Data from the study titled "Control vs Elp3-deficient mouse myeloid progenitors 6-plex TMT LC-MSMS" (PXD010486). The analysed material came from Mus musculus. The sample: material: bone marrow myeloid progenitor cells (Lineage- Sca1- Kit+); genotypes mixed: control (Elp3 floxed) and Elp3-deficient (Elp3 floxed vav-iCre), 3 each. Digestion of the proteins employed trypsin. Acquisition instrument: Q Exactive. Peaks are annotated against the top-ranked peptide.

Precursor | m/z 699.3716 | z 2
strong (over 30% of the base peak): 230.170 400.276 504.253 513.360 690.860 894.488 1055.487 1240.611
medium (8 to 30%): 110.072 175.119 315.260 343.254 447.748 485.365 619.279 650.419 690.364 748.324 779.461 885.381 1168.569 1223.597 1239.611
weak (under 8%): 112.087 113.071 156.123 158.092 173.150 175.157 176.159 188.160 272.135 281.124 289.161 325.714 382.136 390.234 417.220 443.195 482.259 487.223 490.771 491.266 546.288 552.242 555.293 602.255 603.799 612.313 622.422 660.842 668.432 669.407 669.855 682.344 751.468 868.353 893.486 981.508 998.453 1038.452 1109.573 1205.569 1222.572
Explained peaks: 175.12 y1, 289.16 y2, 417.22 y3, 504.25 y4, 619.28 y5, 748.32 y6, 885.38 y7, 443.20 y7^2, 1055.49 y9, 343.25 b1, 400.28 b2, 513.36 b3, 650.42 b4, 779.46 b5, 390.23 b5^2, 894.49 b6, 447.75 b6^2, 491.27 b7^2, 1109.57 b8, 555.29 b8^2, 612.31 b9^2, 158.09 y1-NH3, 272.14 y2-NH3, 487.22 y4-NH3, 602.26 y5-NH3, 868.35 y7-NH3, 1038.45 y9-NH3, 482.26 b7-H2O^2, 546.29 b8-H2O^2, 603.80 b9-NH3^2, 315.26 a1, 485.37 a3, 622.42 a4, 751.47 a5, 690.36 precursor-H2O^2, 690.86 precursor-NH3^2, 382.14 internal HED, 110.07 H immonium, 112.09 R-NH3 immonium, 230.17 whole tag
First choice: (+229.16)-LGIHEDSQNR
P(correct): 0.99
PTMs: a TMT 6/10/11-plex tag on the N-terminus; Calculated monoisotopic mass: 1396.7262 Da; Precursor error: +1.8 ppm; Explained intensity: 79%; From protein: Heat shock protein HSP 90-alpha (Hsp90aa1, P07901); Location: 448-457; Organism: Mus musculus; Measured neutral mass: 1396.729 Da